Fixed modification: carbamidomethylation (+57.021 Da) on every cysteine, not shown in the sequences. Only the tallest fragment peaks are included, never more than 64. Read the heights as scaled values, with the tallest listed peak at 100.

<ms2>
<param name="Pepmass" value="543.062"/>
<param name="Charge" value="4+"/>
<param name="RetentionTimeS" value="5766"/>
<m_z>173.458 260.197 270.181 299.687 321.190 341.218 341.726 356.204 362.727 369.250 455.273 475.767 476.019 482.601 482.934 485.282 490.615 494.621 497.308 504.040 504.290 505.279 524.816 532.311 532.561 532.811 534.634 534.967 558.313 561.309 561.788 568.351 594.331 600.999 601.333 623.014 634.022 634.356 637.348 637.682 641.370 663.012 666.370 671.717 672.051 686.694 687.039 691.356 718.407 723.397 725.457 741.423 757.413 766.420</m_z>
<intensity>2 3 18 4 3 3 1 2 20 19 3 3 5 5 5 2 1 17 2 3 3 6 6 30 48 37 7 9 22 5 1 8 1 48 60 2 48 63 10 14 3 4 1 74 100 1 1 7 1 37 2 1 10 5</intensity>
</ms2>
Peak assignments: 260.197 is y2 +IK; 524.816 is y9 2+; 723.397 is y13 2+; 482.601 is y13 3+; 534.634 is y14 3+ +R; 558.313 is y15 3+ +A; 600.999 is y16 3+ +Q; 634.022 is y17 3+ +V; 475.767 is y17 4+; 671.717 is y18 3+ +L; 504.040 is y18 4+; 270.181 is b2 +(+43.01)-IL; 369.250 is b3 +V; 497.308 is b4 +Q; 568.351 is b5 +A; 362.727 is b6 2+ +R; 561.309 is b10 2+; 637.348 is b17 3+; 341.218 is int(LVQ); 356.204 is int(QAR); 455.273 is int(VQAR); 476.019 is y17 4+ iso1; 482.934 is y13 3+ iso1; 504.290 is y18 4+ iso1; 534.967 is y14 3+ iso1; 601.333 is y16 3+ iso1; 634.356 is y17 3+ iso1; 637.682 is b17 3+ iso1; 672.051 is y18 3+ iso1
Candidates:
1. (+43.01)-ILVQARPGQDIRPIGHDIK 0.40

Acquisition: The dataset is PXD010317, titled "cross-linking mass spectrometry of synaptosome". Species: Mus musculus. Conditions of this sample: run type: fraction series; strain: C57BL/6; material: hippocampus; extract: synaptosome fraction; treatment: DSSO cross-linking; fraction: SCX fraction 17. The protease here was trypsin. Instrument used: LTQ Orbitrap Elite. Fragmentation used: CID.